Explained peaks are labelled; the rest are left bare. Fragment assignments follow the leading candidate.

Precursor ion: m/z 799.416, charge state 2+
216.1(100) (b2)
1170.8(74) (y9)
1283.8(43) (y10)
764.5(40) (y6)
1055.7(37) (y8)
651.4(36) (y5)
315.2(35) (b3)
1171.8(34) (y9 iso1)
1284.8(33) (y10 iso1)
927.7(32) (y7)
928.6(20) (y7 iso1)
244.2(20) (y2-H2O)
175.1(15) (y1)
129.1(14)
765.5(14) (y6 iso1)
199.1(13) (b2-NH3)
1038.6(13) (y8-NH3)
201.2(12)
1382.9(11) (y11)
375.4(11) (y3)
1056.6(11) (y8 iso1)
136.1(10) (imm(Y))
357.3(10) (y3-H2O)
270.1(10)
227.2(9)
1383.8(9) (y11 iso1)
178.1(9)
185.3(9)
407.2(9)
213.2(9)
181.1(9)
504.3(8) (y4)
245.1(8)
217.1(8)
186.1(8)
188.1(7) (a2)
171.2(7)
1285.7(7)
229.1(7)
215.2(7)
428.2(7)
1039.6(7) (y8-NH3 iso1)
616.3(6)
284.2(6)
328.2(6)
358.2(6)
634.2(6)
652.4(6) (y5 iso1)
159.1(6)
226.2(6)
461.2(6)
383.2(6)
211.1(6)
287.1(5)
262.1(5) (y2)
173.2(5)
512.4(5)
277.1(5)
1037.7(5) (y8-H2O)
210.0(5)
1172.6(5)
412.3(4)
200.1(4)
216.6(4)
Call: TNVLDQYIFELSR
Conf.: very high, 99%
PTMs: none; Elemental formula: C72H112N18O23; Theoretical neutral mass: 1596.8148 Da; Matched intensity: 73%; Bonds covered: 11 of 12; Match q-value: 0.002; Termini: one end was not made by the enzyme

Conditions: The peptides come from proteins digested with trypsin. Acquired with HCD fragmentation. MS2 resolution: low (0.5 m/z tolerance).